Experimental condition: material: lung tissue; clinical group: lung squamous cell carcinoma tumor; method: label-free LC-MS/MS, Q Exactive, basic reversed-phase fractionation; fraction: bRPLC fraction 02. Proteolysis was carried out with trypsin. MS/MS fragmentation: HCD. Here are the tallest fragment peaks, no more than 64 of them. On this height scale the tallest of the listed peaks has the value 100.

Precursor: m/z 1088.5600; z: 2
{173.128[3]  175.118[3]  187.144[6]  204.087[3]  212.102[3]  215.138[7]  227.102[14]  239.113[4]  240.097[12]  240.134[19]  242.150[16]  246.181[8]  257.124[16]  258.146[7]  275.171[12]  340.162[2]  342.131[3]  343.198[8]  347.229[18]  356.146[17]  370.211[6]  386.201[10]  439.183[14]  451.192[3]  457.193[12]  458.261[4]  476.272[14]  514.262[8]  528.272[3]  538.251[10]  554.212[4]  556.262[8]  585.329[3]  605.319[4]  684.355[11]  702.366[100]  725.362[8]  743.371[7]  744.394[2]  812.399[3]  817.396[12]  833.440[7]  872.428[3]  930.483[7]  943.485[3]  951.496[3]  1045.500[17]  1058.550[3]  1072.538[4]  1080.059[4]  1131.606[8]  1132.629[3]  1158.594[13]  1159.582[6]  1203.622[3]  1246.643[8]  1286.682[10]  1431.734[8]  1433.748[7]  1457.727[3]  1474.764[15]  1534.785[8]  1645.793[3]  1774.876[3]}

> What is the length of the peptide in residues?
The peptide is 18 residues long.

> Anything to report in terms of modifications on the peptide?
Yes: carbamylation on the N-terminus.

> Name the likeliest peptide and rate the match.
{"(carb)-TLQQQTFKIDIDPEETVK": "99%"}

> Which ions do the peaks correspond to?
227.10 is internal PE, 240.13 is b2-H2O, 242.15 is internal LQ, 246.18 is y2, 257.12 is internal QQ, 258.15 is b2, 342.13 is internal DPE, 347.23 is y3, 356.15 is internal PEE, 370.21 is internal LQQ, 386.20 is b3, 457.19 is internal PEET, 458.26 is y4-H2O, 476.27 is y4, 514.26 is b4, 556.26 is internal PEETV, 605.32 is y5, 684.36 is y6-H2O, 702.37 is y6, 725.36 is b6-H2O, 743.37 is b6, 817.40 is y7, 872.43 is b7-H2O, 930.48 is y8, 951.50 is y16-NH3++, 1045.50 is y9, 1080.06 is parent-NH3++, 1131.61 is b9, 1158.59 is y10, 1246.64 is b10, 1286.68 is y11, 1433.75 is y12, 1457.73 is b12-NH3, 1474.76 is b12, 1534.79 is y13

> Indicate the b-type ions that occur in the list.
b2, b3, b4, b6, b9, b10 and b12.